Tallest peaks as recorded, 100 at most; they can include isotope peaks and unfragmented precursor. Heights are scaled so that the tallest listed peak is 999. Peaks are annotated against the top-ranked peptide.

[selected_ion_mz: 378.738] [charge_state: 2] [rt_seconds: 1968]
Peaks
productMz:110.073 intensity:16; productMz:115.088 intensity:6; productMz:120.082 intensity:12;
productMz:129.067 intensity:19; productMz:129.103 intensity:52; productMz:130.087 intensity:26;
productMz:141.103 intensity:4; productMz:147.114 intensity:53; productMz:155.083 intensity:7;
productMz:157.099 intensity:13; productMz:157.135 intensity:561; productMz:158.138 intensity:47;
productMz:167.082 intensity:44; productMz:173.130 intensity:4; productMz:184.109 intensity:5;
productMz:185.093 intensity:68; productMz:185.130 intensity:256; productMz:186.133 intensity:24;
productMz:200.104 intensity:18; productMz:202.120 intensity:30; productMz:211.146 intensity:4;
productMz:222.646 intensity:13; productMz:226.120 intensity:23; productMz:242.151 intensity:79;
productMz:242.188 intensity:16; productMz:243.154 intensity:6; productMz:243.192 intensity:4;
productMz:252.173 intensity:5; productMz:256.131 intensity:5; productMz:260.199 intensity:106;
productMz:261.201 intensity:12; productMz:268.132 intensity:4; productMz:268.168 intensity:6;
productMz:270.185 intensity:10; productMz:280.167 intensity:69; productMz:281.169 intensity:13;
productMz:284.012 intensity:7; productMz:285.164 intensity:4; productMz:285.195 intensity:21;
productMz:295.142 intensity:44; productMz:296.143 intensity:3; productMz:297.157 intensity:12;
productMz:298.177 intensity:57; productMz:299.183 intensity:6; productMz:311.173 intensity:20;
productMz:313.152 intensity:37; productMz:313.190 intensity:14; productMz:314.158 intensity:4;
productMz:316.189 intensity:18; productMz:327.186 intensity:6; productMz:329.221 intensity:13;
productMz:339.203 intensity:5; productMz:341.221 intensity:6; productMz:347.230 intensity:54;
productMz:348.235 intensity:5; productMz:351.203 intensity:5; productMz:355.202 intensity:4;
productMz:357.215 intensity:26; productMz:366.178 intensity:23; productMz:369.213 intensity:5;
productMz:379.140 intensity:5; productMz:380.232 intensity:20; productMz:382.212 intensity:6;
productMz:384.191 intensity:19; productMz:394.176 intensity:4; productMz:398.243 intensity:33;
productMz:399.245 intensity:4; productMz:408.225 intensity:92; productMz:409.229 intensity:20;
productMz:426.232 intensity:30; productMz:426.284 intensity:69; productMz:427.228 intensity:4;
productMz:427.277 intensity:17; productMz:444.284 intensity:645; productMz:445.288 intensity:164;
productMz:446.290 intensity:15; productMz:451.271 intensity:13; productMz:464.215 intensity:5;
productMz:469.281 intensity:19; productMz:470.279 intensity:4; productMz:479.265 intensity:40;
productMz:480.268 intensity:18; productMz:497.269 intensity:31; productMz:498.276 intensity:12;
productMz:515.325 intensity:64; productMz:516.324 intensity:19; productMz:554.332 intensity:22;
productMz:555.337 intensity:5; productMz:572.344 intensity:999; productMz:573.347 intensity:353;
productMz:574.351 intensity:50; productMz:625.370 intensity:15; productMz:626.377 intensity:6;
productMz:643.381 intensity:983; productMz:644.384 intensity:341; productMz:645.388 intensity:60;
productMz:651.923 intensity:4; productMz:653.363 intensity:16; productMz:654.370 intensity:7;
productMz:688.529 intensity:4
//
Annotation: 129.067: int. AG; 129.103: y1-H2O; 130.087: y1-NH3; 147.114: y1; 157.099: int. PS-CO; 157.135: a2; 158.138: a2+i; 167.082: int. PS-H2O; 185.093: int. PS; 185.130: b2; 186.133: b2+i; 200.104: int. AGA; 222.646: y4^2; 226.120: int. GAP; 242.151: b3; 242.188: y2-H2O; 243.154: b3+i; 243.192: y2-H2O+i; 256.131: int. APS; 260.199: y2; 261.201: y2+i; 280.167: int. PSL-H2O; 281.169: int. PSL-H2O+i; 285.195: a4; 297.157: int. AGAP; 298.177: int. PSL; 299.183: int. PSL+i; 313.152: int. GAPS; 313.190: b4; 314.158: int. GAPS+i; 329.221: y3-H2O; 347.230: y3; 348.235: y3+i; 369.213: int. APSL; 444.284: y4; 445.288: y4+i; 446.290: y4+2i; 479.265: b6-H2O; 480.268: b6-H2O+i; 515.325: y5; 516.324: y5+i; 554.332: y6-H2O; 555.337: y6-H2O+i; 572.344: y6; 573.347: y6+i; 574.351: y6+2i; 625.370: y7-H2O; 626.377: y7-H2O+i; 643.381: y7; 644.384: y7+i; 645.388: y7+2i
Putative IDs:
  LAGAPSLK	99%
Chemical formula: C34H61N9O10 | Monoisotopic mass: 755.4541 Da | Cleavages seen: 7 of 7 | Protein: Centrosomal protein 43 (CEP43, O95684) | Location: 296-303 | Neutral mass: 755.461 Da

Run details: The sample originates from Homo sapiens. Fragmented using HCD.